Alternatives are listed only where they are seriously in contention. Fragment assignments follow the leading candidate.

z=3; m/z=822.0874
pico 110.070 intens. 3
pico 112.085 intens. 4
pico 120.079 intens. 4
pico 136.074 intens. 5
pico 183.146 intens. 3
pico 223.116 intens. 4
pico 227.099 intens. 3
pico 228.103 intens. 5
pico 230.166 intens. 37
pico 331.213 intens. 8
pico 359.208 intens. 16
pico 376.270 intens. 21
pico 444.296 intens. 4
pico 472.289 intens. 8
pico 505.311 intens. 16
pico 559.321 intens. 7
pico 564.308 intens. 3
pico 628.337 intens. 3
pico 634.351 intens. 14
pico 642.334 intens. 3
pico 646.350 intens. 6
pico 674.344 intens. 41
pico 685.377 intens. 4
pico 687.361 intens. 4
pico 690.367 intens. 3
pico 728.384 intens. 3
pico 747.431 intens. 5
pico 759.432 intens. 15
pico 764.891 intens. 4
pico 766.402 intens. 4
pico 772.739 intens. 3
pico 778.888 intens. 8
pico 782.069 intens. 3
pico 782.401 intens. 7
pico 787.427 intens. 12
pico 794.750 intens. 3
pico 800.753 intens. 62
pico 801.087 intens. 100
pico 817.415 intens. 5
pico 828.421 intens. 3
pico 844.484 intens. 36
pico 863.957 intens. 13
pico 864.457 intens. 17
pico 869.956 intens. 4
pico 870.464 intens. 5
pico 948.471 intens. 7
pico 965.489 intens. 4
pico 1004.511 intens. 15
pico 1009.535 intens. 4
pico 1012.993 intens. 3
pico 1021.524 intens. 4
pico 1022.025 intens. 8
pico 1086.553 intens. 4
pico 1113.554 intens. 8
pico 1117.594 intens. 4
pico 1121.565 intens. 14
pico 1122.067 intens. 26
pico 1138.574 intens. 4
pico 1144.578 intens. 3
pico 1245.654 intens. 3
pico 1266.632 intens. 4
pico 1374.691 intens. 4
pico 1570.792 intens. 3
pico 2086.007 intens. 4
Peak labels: 112.085 [R-NH3 immonium], 230.166 [whole tag], 331.213 [a_1], 359.208 [b_1], 376.270 [y_1], 444.296 [a_2], 472.289 [b_2], 505.311 [y_2], 559.321 [b_3], 634.351 [y_3], 646.350 [a_4], 674.344 [b_4], 747.431 [y_4], 759.432 [a_5], 787.427 [b_5], 800.753 [p-CH4SO^3], 801.087 [p-CH4SO^3+i], 844.484 [y_5], 870.464 [b_6-CH4SO], 1004.511 [y_6], 1117.594 [y_7], 1245.654 [y_8], 1374.691 [y_9]
Putative IDs: {"(tmt)-ELSDIM(ox)REQIC(cam)PLEEK(tmt)": "99%"}
Modifications: a TMT 6/10/11-plex tag on the N-terminus, oxidation on M6, carbamidomethylation on C11 and a TMT 6/10/11-plex tag on K16
Formula: C99[13C]8H180N24[15N]2O35S2
Matched intensity: 66%
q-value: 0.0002

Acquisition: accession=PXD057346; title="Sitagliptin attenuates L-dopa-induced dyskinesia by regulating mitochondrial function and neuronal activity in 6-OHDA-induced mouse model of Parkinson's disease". The sample was obtained from Mus musculus. Striatal proteins digested on S-Trap with trypsin/LysC, TMT 11-plex labelled, pooled, high-pH reversed-phase fractionated into 24 fractions; nanoLC on C18 with Orbitrap Exploris 240 plus FAIMS Pro (CV -45/-60), HCD MS/MS. The sample: run type: fraction series; material: striatum; mixed conditions: vehicle + L-dopa and sitagliptin + L-dopa; fraction: fraction 09. Peptides were generated by digestion with trypsin. The mass spectrometer used was Orbitrap Exploris 240, with HCD as the fragmentation method.